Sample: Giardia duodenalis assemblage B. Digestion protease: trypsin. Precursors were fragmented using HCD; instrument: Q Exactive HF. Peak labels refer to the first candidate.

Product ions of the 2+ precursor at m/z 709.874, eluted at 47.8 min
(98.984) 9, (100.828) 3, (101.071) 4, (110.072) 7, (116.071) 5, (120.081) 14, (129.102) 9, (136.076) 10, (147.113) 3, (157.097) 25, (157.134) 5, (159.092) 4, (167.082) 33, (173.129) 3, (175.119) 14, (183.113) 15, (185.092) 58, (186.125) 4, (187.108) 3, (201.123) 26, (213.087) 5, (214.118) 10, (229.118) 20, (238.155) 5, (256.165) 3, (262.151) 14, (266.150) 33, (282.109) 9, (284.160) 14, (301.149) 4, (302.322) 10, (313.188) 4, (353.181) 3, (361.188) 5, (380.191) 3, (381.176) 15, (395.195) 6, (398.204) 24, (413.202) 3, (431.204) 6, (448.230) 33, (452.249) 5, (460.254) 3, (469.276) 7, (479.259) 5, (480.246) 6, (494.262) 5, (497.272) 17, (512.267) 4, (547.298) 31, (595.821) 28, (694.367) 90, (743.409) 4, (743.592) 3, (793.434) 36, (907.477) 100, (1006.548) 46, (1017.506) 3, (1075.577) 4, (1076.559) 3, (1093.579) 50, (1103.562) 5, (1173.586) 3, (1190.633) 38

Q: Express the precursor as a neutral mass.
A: 1417.733 Da, from (m/z − 1.00728) × 2.

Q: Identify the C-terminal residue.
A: Arginine, symbol R.

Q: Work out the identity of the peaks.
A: Imm-F 120.081, PS-CO internal 157.097, Imm-W 159.092, PS-H2O internal 167.082, y1 175.119, PS internal 185.092, VN-CO internal 186.125, SV internal 187.108, a2 201.123, DP internal 213.087, VN internal 214.118, b2 229.118, y2 262.151, PSV-H2O internal 266.150, PSV internal 284.160, SVN internal 301.149, VNV internal 313.188, NVF internal 361.188, b4-H2O 395.195, PSVN internal 398.204, b4 413.202, y3-NH3 431.204, y3 448.230, VNVF internal 460.254, b5-H2O 494.262, PSVNV internal 497.272, b5 512.267, y4 547.298, y10++ 595.821, y5 694.367, y6 793.434, y7 907.477, y8 1006.548, y9-H2O 1075.577, y9-NH3 1076.559, y9 1093.579, y10 1190.633

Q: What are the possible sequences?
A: LDPSVNVFVWSR
Chance of being right: 0.99
Competing matches: -

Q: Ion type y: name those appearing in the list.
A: y1, y2, y3, y4, y5, y6, y7, y8, y9 and y10.

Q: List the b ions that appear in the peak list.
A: b2, b4 and b5.

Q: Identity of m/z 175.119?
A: m/z 175.119 corresponds to y1, i.e. the last residue (R), charge 1+.